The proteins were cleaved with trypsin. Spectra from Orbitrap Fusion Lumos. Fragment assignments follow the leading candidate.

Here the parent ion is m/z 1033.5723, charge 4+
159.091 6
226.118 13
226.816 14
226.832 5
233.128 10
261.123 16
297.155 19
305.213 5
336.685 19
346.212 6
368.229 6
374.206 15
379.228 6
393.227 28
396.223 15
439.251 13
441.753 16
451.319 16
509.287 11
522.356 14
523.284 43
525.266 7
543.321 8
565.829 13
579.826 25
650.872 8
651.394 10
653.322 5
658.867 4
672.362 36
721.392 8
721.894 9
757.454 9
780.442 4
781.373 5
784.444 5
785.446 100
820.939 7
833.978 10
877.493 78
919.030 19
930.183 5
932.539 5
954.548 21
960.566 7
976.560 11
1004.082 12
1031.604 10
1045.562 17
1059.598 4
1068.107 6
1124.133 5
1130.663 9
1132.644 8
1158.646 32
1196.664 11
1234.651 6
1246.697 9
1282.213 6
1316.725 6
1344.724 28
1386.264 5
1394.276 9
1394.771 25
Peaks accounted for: 451.319 y1+, 522.356 y2+, 651.394 y3+, 780.442 y4+, 877.493 y5+, 439.251 y5++, 976.560 y6+, 1234.651 y8+, 833.978 y9++, 919.030 y11++, 954.548 y12++, 1004.082 y13++, 1068.107 y14++, 1196.664 y16++, 1394.276 y20++, 543.321 b2+, 672.362 b3+, 336.685 b3++, 785.446 b4+, 393.227 b4++, 441.753 b5++, 1045.562 b6+, 523.284 b6++, 1158.646 b7+, 579.826 b7++, 1344.724 b8+, 721.392 b9++, 820.939 b11++, 1059.598 y14-NH3++, 757.454 a4+, 1316.725 a8+, 226.118 internal-PQ, 233.128 internal-PY-CO, 261.123 internal-PY, 297.155 internal-PQA, 374.206 internal-IPY, 396.223 internal-PQAV, 525.266 internal-PQAVE, 653.322 internal-PQAVEQ, 159.091 immonium W, 305.213 tag ion, 721.894 b9++ isotope, 1394.771 y20++ isotope
Potential peptides:
- (+304.21)-THEIPYIWPQAVEQQVAGLK(+304.21)EEVPEEAK(+304.21), probability 99%
Modified residues: a TMTpro tag on the N-terminus, a TMTpro tag on K20 and a TMTpro tag on K28
Chemical formula: C170[13C]21H299N39[15N]6O55
Share of listed intensity explained: 84%
Cleavages seen: 22 of 27